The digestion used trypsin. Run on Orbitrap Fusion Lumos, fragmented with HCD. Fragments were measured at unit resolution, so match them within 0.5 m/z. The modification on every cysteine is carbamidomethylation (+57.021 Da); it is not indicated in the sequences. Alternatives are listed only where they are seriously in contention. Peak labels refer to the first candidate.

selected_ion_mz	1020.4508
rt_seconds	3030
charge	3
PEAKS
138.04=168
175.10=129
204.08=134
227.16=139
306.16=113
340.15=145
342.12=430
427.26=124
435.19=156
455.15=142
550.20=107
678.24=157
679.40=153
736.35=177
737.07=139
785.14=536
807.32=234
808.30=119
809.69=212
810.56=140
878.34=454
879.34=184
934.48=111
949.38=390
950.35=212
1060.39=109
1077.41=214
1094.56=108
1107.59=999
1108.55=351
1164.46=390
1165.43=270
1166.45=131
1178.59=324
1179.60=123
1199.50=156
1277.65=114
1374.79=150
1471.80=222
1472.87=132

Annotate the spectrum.
y1 at 175.10; y2 at 306.16; y3 at 435.19; y4 at 550.20; y5 at 678.24; y5 2+ at 340.15; y6 at 807.32; y7 at 878.34; y8 at 949.38; y9 at 1077.41; y10 at 1164.46; y11 at 1277.65; y14 2+ at 809.69; b4 at 427.26; b11 at 1199.50; y9-NH3 at 1060.39; y6 isotope at 808.30; y7 isotope at 879.34; y8 isotope at 950.35; y10 isotope at 1165.43

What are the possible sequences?
LSEPNQTENDALEPEDLSQAAEQDEMR [99%]

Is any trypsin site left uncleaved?
None present.

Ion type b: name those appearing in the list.
b4 and b11.

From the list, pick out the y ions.
y1, y2, y3, y4, y5, y6, y7, y8, y9, y10, y11 and y14.